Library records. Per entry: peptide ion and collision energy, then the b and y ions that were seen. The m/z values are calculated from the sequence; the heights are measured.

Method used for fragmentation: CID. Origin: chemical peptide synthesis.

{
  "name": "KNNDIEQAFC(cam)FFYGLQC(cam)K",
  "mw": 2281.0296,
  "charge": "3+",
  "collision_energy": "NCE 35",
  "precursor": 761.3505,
  "mz": [243.145, 307.143, 357.188, 384.689, 435.202, 457.222, 458.223, 472.215, 530.757, 531.758, 548.286, 585.299, 605.308, 610.772, 611.773, 684.306, 685.307, 714.342, 720.826, 768.371, 784.855, 839.372, 842.400, 849.376, 867.883, 905.918, 913.437, 915.439, 924.425, 963.432, 988.454, 1020.453, 1060.506, 1062.508, 1068.469, 1077.475, 1220.536, 1222.538, 1367.605, 1369.607, 1440.644, 1514.673],
  "RelativeIntensity": [2, 19, 1, 4, 28, 8, 9, 4, 8, 9, 25, 14, 100, 19, 16, 26, 25, 11, 6, 38, 8, 72, 8, 3, 28, 2, 14, 46, 67, 2, 49, 1, 19, 26, 27, 4, 8, 16, 4, 5, 1, 2],
  "label": ["b_2", "y_2", "b_3", "y_6++", "y_3", "b_8++", "y_7++", "b_4", "b_9++", "y_8++", "y_4", "b_5", "y_5", "b_10++", "y_9++", "b_11++", "y_10++", "b_6", "y_11++", "y_6", "y_12++", "b_13++", "b_7", "y_13++", "b_14++", "y_14++", "b_8", "y_7", "b_15++", "y_15++", "b_16++", "y_16++", "b_9", "y_8", "b_17++", "y_17++", "b_10", "y_9", "b_11", "y_10", "y_11", "b_12"]
}

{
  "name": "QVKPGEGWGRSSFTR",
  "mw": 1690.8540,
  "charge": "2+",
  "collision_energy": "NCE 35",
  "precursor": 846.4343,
  "mz": [510.267, 527.265, 597.299, 639.346, 668.823, 732.871, 759.378, 782.405, 810.422, 1053.522, 1095.569, 1336.639],
  "RelativeIntensity": [10, 30, 20, 20, 70, 40, 30, 100, 40, 60, 10, 20],
  "label": ["y_4", "y_9++", "y_5", "b_6", "y_12++", "y_13++", "b_14++", "y_14++", "y_7", "y_9", "b_10", "y_12"]
}

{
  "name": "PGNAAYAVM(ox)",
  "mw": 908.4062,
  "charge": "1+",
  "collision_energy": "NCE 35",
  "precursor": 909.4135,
  "mz": [269.124, 340.162, 411.199, 499.222, 570.259, 574.262, 645.299, 744.367, 755.339],
  "RelativeIntensity": [2, 6, 6, 8, 3, 22, 35, 100, 3],
  "label": ["b_3", "b_4", "b_5", "y_4", "y_5", "b_6", "b_7", "b_8", "y_7"]
}

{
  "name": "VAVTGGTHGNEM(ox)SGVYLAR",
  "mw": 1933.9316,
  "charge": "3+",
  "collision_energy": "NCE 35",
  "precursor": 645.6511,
  "mz": [246.156, 270.181, 359.240, 371.229, 428.250, 447.725, 456.734, 485.272, 512.246, 521.255, 522.303, 578.277, 586.320, 606.788, 621.372, 629.280, 657.791, 675.317, 678.393, 707.325, 723.378, 725.841, 754.352, 765.425, 780.400, 782.862, 788.857, 833.386, 845.399, 882.920, 894.443, 912.461, 918.439, 1023.485],
  "RelativeIntensity": [1, 5, 4, 5, 3, 1, 3, 1, 5, 3, 19, 3, 12, 5, 7, 11, 4, 3, 8, 11, 1, 3, 16, 10, 2, 57, 2, 100, 3, 80, 4, 3, 16, 2],
  "label": ["y_2", "b_3", "y_3", "b_4", "b_5", "b_10++", "y_8++", "b_6", "b_11++", "y_9++", "y_4", "y_10++", "b_7", "y_11++", "y_5", "b_13++", "b_14++", "y_12++", "y_6", "b_15++", "b_8", "y_13++", "y_14++", "y_7", "b_9", "y_15++", "b_16++", "y_16++", "b_17++", "y_17++", "b_10", "y_8", "y_18++", "b_11"]
}